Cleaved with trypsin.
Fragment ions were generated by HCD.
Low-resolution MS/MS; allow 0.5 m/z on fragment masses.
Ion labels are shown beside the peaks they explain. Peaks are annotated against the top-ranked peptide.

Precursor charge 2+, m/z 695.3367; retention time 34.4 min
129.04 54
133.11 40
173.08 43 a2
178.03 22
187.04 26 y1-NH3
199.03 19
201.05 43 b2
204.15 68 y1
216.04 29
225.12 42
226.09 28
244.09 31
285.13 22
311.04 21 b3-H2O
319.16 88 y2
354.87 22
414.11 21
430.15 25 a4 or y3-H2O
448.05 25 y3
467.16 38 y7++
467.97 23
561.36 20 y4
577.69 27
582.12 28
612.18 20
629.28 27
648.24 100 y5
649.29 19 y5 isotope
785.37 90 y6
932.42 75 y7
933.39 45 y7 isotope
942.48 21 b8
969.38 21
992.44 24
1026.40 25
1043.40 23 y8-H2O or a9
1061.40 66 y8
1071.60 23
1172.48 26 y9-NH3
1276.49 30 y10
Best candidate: LSQEFHSLEDK[Carbamidomethyl] [40%] or LSQEFHSLED[Carbamidomethyl]K [30%] or other [30%]
Same sequence; the site is what is uncertain.
Measured neutral mass: 1388.659 Da